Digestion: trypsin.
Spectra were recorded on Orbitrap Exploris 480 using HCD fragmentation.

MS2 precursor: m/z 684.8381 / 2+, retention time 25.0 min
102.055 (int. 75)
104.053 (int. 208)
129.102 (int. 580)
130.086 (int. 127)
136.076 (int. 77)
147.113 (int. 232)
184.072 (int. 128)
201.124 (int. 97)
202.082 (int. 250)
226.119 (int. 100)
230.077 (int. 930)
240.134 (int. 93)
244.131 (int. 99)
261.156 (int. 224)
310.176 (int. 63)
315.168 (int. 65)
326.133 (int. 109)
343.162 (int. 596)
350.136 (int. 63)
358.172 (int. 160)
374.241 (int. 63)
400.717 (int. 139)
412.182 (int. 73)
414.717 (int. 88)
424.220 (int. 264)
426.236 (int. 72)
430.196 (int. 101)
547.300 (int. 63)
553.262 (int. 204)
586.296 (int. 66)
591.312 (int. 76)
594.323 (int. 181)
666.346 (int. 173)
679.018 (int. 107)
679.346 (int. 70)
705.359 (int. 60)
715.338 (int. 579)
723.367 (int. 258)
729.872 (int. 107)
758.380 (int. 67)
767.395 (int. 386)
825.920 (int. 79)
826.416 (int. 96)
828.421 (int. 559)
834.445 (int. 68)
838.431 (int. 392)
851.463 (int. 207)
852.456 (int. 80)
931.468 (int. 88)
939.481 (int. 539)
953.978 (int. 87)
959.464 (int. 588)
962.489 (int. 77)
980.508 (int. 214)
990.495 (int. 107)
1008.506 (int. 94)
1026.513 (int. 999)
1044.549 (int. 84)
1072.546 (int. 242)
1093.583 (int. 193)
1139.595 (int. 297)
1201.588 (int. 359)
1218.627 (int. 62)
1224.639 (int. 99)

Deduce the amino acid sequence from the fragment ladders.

The precursor ion (m/z 684.8381, charge 2+) has a neutral mass of 1367.662 Da.

y series | from C-terminus | start H2O + H+ (19.018):
y1 147.113: +128.095 = K
y2 310.176: +163.063 = Y
y3 424.220: +114.044 = N
y4 553.262: +129.042 = E
y5 666.346: +113.084 = L/I
y6 767.395: +101.049 = T
y7 838.431: +71.036 = A
y8 939.481: +101.050 = T
y9 1026.513: +87.032 = S
y10 1139.595: +113.082 = L/I
Beyond the last y ion, up to the whole peptide (MH+): 229.07 = a mass that would fit D + N

b ladder as read from the N-terminus, with a proton (1.007) as the base:
b2 230.077: +229.070 = a mass that would fit D + N
b3 343.162: +113.085 = L/I
b4 430.196: +87.034 = S

That gives {229.070}LSTATLENYK; these steps do not settle the rest. Leu and Ile weigh the same, so both are written L.

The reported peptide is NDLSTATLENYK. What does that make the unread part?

- ND: calculated 229.070, observed 229.070
Total: 1367.657 Da calculated, 1367.662 Da from the precursor.

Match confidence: very high, 99%
Fragment matches:
y1 +K	147.11
y2 +Y	310.18
y3 +N	424.22
y4 +E	553.26
y5 +L	666.35
y6 +T	767.40
y7 +A	838.43
y8 +T	939.48
y9 +S	1026.51
y10 +L	1139.60
b2 +ND	230.08
b3 +L	343.16
b4 +S	430.20
y1-H2O	129.10
y1-NH3	130.09
y9-H2O	1008.51
b3-NH3	326.13
b4-H2O	412.18
a2	202.08
a3	315.17
int. LS	201.12
immonium E	102.06
immonium Y	136.08